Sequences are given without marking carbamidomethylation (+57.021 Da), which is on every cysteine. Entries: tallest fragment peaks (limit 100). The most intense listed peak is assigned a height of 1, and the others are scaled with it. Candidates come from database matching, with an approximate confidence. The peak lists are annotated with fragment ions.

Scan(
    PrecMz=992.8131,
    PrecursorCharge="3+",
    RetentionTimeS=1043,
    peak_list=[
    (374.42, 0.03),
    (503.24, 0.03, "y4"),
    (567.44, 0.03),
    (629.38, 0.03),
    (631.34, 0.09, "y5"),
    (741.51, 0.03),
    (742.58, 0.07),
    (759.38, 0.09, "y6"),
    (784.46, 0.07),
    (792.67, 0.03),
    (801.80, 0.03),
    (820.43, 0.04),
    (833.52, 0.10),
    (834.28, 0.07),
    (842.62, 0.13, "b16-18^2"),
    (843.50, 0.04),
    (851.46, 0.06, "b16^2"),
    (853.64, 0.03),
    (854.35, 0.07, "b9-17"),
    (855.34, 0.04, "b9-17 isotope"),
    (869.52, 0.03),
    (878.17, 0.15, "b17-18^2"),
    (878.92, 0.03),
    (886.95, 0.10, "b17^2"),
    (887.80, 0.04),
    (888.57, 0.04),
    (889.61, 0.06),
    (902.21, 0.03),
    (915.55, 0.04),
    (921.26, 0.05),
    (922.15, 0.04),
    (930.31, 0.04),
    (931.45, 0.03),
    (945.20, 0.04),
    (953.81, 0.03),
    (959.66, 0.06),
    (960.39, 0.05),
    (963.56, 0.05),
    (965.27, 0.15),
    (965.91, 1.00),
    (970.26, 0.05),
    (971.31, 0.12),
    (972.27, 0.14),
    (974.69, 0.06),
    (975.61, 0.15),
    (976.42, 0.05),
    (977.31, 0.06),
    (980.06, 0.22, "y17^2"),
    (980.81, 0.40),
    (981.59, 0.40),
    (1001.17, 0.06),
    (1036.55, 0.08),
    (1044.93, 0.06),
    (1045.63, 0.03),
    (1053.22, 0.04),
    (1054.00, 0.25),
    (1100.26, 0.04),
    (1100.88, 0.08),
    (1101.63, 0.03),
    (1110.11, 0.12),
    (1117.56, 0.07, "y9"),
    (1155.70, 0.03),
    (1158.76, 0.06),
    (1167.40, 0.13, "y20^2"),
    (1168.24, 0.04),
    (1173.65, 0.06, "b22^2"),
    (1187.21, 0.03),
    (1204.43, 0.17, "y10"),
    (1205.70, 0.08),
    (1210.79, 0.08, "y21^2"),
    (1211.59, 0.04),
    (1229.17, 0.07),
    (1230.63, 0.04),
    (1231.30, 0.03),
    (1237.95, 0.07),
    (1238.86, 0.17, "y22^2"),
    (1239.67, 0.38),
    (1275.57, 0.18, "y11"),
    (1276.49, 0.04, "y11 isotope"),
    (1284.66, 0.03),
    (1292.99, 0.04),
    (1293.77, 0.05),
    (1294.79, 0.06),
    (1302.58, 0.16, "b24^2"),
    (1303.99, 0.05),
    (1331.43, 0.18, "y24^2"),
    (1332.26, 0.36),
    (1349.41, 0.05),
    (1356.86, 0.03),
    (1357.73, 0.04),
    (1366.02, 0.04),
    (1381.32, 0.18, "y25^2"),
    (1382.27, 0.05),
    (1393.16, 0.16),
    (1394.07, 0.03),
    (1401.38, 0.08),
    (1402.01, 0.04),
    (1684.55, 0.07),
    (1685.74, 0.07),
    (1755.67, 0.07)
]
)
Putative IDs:
1. QSVGQGSNIM[+15.9949]PTRETVASQTEQQEQAR - 0.99
Modified residues: oxidation on M10; Matched intensity: 26%; Bonds covered: 13 of 26; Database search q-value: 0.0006; Source protein: Protein translocase subunit SecA (secA, A0A2T5IMH3); Observed mass: 2975.417 Da

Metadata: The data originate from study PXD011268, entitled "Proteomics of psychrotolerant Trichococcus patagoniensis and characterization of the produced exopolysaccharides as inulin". Source organism: Trichococcus patagoniensis. The sample: strain: DSM 18806T; material: cells; treatment: growth at 30 °C; extract: French press lysate, in-gel tryptic digest; fraction: gel slice a. Protein digestion was performed with trypsin. Peptides were fragmented with CID and the spectra were recorded on LTQ Orbitrap. Low-resolution MS/MS; allow 0.5 m/z on fragment masses.